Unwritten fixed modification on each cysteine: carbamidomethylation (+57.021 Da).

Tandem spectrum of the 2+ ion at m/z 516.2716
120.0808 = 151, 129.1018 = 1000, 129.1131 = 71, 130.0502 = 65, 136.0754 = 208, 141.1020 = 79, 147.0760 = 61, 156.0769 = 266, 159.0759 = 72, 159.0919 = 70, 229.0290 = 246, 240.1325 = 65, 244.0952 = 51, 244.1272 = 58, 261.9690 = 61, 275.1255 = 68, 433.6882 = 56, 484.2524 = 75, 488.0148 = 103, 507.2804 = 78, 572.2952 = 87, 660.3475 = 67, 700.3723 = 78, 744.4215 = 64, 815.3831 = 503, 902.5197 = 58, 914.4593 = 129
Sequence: KASGVEGADVV (strong, 90%)
PTMs: none; Molecular formula: C43H74N12O17; Monoisotopic mass: 1030.5295 Da; Mass error: -0.8 ppm; Protein: Hexokinase-1 (HK1, P19367); Location: 176-186; Observed mass: 1030.529 Da
Ion assignments:
- internal GAD, 244.0952
- internal SGV, 244.1272
- b6, 572.2952
- b8, 700.3723
- b9, 815.3831
- b10, 914.4593

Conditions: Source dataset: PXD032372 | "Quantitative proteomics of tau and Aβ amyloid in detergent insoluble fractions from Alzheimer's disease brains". Sample organism: Homo sapiens. Conditions of this sample: material: frontal cortex; clinical group: Alzheimer's disease. The peptides result from digestion with Lys-N. Instrument: Orbitrap Eclipse, HCD.